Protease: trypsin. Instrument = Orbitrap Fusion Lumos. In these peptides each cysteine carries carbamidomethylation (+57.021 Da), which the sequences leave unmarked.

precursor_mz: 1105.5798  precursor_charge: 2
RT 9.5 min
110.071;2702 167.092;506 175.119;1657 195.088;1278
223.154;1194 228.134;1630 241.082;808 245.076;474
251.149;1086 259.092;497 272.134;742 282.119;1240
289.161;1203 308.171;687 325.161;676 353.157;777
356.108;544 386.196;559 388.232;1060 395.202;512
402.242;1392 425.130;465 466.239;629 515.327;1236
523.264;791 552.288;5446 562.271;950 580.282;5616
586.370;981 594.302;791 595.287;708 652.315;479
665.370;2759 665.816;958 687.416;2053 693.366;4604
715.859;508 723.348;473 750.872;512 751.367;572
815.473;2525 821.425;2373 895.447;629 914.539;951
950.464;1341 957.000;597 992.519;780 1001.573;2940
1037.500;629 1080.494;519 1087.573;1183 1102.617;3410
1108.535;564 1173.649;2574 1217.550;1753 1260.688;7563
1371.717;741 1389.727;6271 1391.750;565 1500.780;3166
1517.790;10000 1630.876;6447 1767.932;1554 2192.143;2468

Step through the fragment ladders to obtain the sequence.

Taking the precursor at m/z 1105.5798 with its charge of 2+, we get a neutral mass of 2209.145 Da.

y series, read from the C-terminus, starting from water plus a proton (19.018):
y1 175.119: +156.101 = R
y2 289.161: +114.042 = N
y3 402.242: +113.081 = L/I
y4 515.327: +113.085 = L/I
y5 586.370: +71.043 = A
y6 687.416: +101.046 = T
y7 815.473: +128.057 = Q
y8 914.539: +99.066 = V
y9 1001.573: +87.034 = S
y10 1102.617: +101.044 = T
y11 1173.649: +71.032 = A
y12 1260.688: +87.039 = S
y13 1389.727: +129.039 = E
y14 1517.790: +128.063 = Q
y15 1630.876: +113.086 = L/I
y16 1767.932: +137.056 = H
Taking the last y ion from MH+ leaves 442.22 = an open gap

b ions in order from the N-terminus, measured from a proton (1.007):
b? 228.134: +227.127 = possibly A + R, or L/I + N, or Q + V
b? 580.282: +352.148 = an open gap
b? 693.366: +113.084 = L/I
b? 821.425: +128.059 = Q
b? 950.464: +129.039 = E
b? 1037.500: +87.036 = S
b? 1108.535: +71.035 = A

b 228.134 plus y 1767.932 differs from the neutral mass plus two protons by 215.09 = possibly N + T, or Q + S

What the steps support is <227.127><215.09>HLQESATSVQTALLNR; they leave the rest open. Read L as L or I.

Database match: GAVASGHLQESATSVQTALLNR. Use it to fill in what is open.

- GAV: calculated 227.127, observed 227.127
- ASG: calculated 215.091, observed 215.09
Whole peptide: calculated 2209.145 Da, measured 2209.145.

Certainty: confident
Matched peaks: y(1) at 175.119; y(2) at 289.161; y(3) at 402.242; y(4) at 515.327; y(5) at 586.370; y(6) at 687.416; y(7) at 815.473; y(8) at 914.539; y(9) at 1001.573; y(10) at 1102.617; y(11) at 1173.649; y(12) at 1260.688; y(13) at 1389.727; y(14) at 1517.790; y(15) at 1630.876; y(16) at 1767.932; b(3) at 228.134; b(7) at 580.282; b(8) at 693.366; b(9) at 821.425; b(10) at 950.464; b(11) at 1037.500; b(12) at 1108.535; y(2)-17 at 272.134; y(13)-18 at 1371.717; b(7)-18 at 562.271; a(7) at 552.288; a(8) at 665.370; int GH-28 at 167.092; int GH at 195.088; int HL-28 at 223.154; int HL at 251.149; int SGH at 282.119; int GHL at 308.171; int ASGH at 353.157; int SGHL at 395.202; H immonium at 110.071